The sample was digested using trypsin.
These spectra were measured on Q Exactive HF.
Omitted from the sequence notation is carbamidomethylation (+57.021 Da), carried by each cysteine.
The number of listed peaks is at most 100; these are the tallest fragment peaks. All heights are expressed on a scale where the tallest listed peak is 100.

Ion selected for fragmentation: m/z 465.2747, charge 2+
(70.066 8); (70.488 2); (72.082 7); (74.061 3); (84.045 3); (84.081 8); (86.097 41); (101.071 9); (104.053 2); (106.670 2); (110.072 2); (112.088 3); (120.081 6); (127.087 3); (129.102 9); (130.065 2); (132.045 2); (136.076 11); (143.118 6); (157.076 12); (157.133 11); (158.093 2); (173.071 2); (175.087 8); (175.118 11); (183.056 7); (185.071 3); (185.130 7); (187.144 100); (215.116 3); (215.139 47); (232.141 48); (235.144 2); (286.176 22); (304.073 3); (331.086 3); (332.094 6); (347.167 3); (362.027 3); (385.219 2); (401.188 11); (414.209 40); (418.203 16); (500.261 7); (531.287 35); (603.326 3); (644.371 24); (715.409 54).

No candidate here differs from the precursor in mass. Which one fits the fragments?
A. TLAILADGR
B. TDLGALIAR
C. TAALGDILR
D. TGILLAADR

The peptide is TLAILADGR (A).

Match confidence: high
Peaks accounted for: y(1)+ (175.118); y(2)+ (232.141); y(3)+ (347.167); y(4)+ (418.203); y(5)+ (531.287); y(6)+ (644.371); y(7)+ (715.409); b(2)+ (215.139); b(3)+ (286.176); y(1)-NH3+ (158.093); y(2)-NH3+ (215.116); a(1)+ (74.061); a(2)+ (187.144); int. LA-CO (157.133); int. LA (185.130); immonium L/I (86.097); immonium R-NH3 (112.088)